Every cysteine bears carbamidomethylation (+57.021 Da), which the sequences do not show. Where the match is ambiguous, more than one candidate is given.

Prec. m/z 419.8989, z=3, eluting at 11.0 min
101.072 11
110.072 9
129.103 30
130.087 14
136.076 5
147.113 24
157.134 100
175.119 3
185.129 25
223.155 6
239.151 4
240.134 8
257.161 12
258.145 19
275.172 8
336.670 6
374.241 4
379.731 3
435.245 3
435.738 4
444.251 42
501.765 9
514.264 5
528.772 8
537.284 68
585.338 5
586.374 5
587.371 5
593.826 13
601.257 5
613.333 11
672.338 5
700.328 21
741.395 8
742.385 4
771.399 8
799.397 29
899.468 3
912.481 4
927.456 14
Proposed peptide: ALADEREVVQK - firm, 99%
Modifications: none | Bonds covered: 8 of 10 | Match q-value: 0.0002 | Order taken from the database: R6-V8
Peak labels:
| m/z | ion |
|---|---|
| 101.07 | imm(Q) |
| 129.10 | y1-H2O |
| 130.09 | y1-NH3 |
| 147.11 | y1 |
| 157.13 | a2 |
| 185.13 | b2 |
| 257.16 | y2-H2O |
| 258.15 | y2-NH3 |
| 275.17 | y2 |
| 374.24 | y3 |
| 379.73 | y6++ |
| 435.25 | y7-H2O++ |
| 435.74 | y7-NH3++ |
| 444.25 | y7++ |
| 501.77 | y8++ |
| 514.26 | internal EREV |
| 528.77 | y9-NH3++ |
| 537.28 | y9++ |
| 593.83 | y10++ |

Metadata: Digested with trypsin. Spectra were acquired on Q Exactive Plus.